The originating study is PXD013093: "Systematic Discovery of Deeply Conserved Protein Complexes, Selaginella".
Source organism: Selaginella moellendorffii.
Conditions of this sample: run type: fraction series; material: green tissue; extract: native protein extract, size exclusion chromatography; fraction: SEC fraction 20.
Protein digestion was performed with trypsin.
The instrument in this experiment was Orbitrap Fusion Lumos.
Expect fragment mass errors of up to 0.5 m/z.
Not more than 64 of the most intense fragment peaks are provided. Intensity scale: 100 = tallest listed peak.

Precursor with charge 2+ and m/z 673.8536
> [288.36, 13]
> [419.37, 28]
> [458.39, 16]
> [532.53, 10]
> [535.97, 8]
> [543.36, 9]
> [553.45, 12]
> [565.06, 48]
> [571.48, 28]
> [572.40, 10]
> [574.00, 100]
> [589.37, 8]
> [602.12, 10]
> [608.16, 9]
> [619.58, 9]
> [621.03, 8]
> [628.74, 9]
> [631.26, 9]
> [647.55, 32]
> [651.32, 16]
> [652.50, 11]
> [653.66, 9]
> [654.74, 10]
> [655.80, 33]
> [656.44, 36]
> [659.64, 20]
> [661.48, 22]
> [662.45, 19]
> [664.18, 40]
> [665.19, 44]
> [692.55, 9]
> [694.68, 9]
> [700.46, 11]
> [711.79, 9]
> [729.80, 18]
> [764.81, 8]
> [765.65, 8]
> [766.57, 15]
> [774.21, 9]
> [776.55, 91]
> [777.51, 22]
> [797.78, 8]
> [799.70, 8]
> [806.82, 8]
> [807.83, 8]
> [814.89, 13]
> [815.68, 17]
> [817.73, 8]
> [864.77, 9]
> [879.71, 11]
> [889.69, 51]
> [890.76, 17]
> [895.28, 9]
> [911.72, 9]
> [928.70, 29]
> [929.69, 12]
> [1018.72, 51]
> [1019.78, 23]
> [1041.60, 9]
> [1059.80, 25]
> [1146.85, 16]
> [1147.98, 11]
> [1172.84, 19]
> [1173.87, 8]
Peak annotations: 288.36 [y2+], 419.37 [y3+], 458.39 [b4+], 532.53 [y4+], 553.45 [b5-H2O+], 571.48 [b5+], 572.40 [b5+ M+1], 574.00 [y9++], 647.55 [y5+], 665.19 [parent-H2O++], 700.46 [b6+], 776.55 [y6+], 777.51 [y6+ M+1], 815.68 [b7+], 889.69 [y7+], 890.76 [y7+ M+1], 928.70 [b8+], 929.69 [b8+ M+1], 1018.72 [y8+], 1019.78 [y8+ M+1], 1041.60 [b9-H2O+], 1059.80 [b9+], 1146.85 [y9+], 1147.98 [y9+ M+1], 1172.84 [b10+], 1173.87 [b10+ M+1]
Candidates, best first:
1. SLQEIEDLMLR [0.99]
Elemental formula: C57H99N15O20S; Intensity explained: 58%; Bond coverage: 9 of 10; Neutral mass: 1345.693 Da; Stretches of unproven order: S1-L2